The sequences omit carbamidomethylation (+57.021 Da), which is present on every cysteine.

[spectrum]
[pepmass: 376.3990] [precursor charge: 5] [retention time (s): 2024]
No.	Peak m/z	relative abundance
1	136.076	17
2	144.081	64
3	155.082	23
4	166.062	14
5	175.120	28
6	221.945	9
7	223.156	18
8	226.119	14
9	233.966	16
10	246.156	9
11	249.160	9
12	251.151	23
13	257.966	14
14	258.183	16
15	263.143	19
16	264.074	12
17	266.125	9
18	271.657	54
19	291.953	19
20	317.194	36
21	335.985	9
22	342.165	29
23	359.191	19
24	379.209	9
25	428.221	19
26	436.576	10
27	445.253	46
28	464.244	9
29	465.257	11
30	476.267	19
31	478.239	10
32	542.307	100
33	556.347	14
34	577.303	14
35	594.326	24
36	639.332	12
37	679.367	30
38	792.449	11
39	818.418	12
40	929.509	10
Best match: MPGVGEHQIHIHPQAAR (confident, 99%)
Mods: none
Chemical formula: C81H128N28O22S
Calculated monoisotopic mass: 1876.9479 Da
Precursor mass error: +5.7 ppm
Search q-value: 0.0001
Species: Kuenenia stuttgartiensis
Residues whose order the peaks leave open: M1-E6, H7-I9
Fragment ions: y1 at 175.120 | y2 at 246.156 | y3 at 317.194 | y4 at 445.253 | y5 at 542.307 | y5(2+) at 271.657 | y6 at 679.367 | y7 at 792.449 | y8 at 929.509 | y8(2+) at 465.257 | y11(3+) at 436.576 | y5-NH3(2+) at 263.143 | int PG at 155.082 | int IH-CO at 223.156 | int PQ at 226.119 | int IH at 251.151 | int HQ at 266.125 | int HQI at 379.209

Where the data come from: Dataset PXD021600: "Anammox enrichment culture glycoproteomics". Organisms in this study: Candidatus Kuenenia stuttgartensis and Candidatus Brocadia sapporoensis. Bead-beating lysis, TCA precipitation, reduction/alkylation, trypsin digestion, HLB desalting, optional ZIC glycopeptide enrichment or in-gel digestion; nanoLC C18 on Q Exactive Plus, DDA top10 (MS2 17K or 140K resolution). Experimental condition: material: enrichment culture biomass. Cleaved with trypsin. Fragmentation method: HCD.